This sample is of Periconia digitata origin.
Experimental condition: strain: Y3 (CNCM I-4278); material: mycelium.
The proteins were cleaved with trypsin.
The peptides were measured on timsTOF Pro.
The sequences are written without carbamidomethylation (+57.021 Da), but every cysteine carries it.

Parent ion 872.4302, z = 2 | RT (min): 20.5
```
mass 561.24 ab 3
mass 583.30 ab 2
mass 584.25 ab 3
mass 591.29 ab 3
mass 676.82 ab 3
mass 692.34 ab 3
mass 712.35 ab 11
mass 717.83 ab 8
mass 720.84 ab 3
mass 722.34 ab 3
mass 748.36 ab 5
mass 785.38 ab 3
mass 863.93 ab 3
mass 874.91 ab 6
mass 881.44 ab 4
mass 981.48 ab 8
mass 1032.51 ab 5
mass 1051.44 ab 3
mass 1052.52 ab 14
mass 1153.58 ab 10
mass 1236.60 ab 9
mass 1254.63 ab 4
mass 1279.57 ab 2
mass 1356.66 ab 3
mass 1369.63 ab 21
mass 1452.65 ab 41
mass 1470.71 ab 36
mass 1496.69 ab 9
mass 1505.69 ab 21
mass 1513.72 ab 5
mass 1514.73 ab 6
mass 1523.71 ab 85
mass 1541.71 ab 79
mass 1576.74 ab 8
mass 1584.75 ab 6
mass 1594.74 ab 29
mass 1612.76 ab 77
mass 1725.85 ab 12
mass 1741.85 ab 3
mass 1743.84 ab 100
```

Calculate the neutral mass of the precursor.
That works out to 1742.846 Da: (m/z − 1.00728) × 2.

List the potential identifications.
{"KPVEEEPATATTDTAAL": 0.99}

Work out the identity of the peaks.
m/z 583.30: b5
m/z 591.29: y6
m/z 676.82: b13-NH3(2+)
m/z 692.34: y7
m/z 712.35: b6
m/z 863.93: p-NH3(2+)
m/z 981.48: b9
m/z 1032.51: y11
m/z 1052.52: b10
m/z 1153.58: b11
m/z 1236.60: b12-H2O
m/z 1254.63: b12
m/z 1369.63: b13
m/z 1452.65: b14-H2O
m/z 1470.71: b14
m/z 1513.72: a15
m/z 1514.73: a15+i
m/z 1523.71: b15-H2O
m/z 1541.71: b15
m/z 1594.74: b16-H2O
m/z 1612.76: b16
m/z 1743.84: p

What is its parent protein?
Phosphatidylinositol transfer protein SFH5 (PDIGIT_LOCUS13756, A0A9W4UQR0), residues 81 to 97.

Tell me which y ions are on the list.
y6, y7 and y11.

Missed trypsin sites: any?
None.

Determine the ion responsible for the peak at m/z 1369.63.
mz=1369.63; ion=b13; description=the first 13 residues (KPVEEEPATATTD), charge 1+